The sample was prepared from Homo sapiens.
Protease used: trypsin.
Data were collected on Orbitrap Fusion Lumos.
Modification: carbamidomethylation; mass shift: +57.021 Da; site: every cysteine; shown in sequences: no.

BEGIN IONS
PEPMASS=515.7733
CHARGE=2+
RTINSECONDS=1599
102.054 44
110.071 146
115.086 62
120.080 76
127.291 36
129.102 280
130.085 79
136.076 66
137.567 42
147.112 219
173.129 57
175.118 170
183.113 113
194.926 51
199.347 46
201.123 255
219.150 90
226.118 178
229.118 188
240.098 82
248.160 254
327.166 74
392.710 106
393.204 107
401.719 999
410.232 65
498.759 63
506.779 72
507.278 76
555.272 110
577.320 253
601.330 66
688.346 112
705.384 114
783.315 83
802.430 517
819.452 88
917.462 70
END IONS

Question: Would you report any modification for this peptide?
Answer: No.

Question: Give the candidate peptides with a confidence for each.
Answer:
  LDPQTVETK (prob. 99%)

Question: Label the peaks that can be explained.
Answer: 147.112 [y1], 248.160 [y2], 577.320 [y5], 705.384 [y6], 802.430 [y7], 401.719 [y7^2], 917.462 [y8], 229.118 [b2], 555.272 [b5], 129.102 [y1-H2O], 130.085 [y1-NH3], 688.346 [y6-NH3], 392.710 [y7-H2O^2], 393.204 [y7-NH3^2], 201.123 [a2], 226.118 [internal PQ], 327.166 [internal PQT], 102.054 [imm. E]

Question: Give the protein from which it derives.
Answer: Active breakpoint cluster region-related protein (ABR, Q12979), residues 598 to 606.

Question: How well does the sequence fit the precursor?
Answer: -2.1 ppm, based on a calculated m/z of 515.7744.

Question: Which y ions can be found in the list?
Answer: y1, y2, y5, y6, y7 and y8.